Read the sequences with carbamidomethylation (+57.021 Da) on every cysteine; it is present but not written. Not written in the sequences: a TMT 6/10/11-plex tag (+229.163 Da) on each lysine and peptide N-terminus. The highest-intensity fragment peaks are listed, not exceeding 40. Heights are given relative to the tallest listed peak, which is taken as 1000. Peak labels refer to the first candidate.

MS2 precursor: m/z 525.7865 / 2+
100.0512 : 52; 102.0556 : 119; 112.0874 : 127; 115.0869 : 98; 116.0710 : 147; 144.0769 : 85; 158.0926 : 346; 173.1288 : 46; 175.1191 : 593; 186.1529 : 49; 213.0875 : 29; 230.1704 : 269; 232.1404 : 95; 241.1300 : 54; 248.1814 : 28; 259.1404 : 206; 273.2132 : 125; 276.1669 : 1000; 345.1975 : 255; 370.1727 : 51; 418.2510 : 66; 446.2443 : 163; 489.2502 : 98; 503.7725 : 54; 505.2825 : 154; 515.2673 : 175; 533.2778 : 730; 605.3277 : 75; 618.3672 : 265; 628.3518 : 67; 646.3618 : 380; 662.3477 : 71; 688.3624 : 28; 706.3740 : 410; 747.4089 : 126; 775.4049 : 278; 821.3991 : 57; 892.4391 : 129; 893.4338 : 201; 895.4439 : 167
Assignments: 102.0556 is imm(E) | 112.0874 is imm(R-NH3) | 158.0926 is y1-NH3+ | 175.1191 is y1+ | 230.1704 is tag ion | 259.1404 is y2-NH3+ | 276.1669 is y2+ | 345.1975 is b1+ | 418.2510 is a2+ | 446.2443 is b2+ | 505.2825 is a3+ | 515.2673 is b3-H2O+ | 533.2778 is b3+ | 605.3277 is y5+ | 618.3672 is a4+ | 628.3518 is b4-H2O+ | 646.3618 is b4+ | 688.3624 is y6-H2O+ | 706.3740 is y6+ | 747.4089 is a5+ | 775.4049 is b5+
Candidates, best first: {"DTSLETR": "99%"}
PTMs: only the fixed ones
Formula: C40[13C]4H76N11[15N]O17
Calculated monoisotopic mass: 1049.5556 Da
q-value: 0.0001
Stretches of unproven order: none

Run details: Organism(s): Mus musculus. Gastrocnemius or tibialis anterior lysed in SDC, trypsin digested, TMT 10-plex labeled, high-pH fractionated into 12 fractions; nanoLC (EASY-nLC 1000, C18, 90 min gradient) on Q Exactive HF, HCD. Sample details: material: skeletal muscle. The digestion used trypsin. Source instrument: Q Exactive HF.